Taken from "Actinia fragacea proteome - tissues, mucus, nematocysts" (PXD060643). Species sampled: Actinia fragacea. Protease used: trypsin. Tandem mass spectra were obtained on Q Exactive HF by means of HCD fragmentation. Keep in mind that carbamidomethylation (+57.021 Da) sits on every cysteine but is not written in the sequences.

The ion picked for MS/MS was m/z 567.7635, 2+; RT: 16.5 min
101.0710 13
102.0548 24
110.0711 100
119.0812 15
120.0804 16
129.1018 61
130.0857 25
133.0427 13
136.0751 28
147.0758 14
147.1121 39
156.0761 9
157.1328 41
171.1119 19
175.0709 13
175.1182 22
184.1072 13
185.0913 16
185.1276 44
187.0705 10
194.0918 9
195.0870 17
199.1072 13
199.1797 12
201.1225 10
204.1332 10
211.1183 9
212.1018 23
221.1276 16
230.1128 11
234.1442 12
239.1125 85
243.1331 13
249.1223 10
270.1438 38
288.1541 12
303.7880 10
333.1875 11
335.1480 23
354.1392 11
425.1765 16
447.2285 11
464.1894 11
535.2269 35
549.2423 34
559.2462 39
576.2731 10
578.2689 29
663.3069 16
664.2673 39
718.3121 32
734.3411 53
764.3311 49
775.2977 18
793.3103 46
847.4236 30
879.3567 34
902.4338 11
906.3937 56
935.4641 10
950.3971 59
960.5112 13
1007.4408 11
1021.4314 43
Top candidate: IAADGEMNASR (99%)
Modified residues: none | Chemical formula: C44H75N15O18S | Mass error: -0.9 ppm | Intensity explained: 25% | Neutral mass: 1133.512 Da | Order not fixed by the main ion series: G5-E6, A9-S10
Fragment matches:
  950.40 y_9
  764.33 y_7
  185.13 b_2
  1021.43 y_10
  157.13 a_2
  559.25 p-NH3++
  879.36 y_8
  578.27 y_5
  102.05 E immonium
  175.12 y_1
  447.23 y_4
  333.19 y_3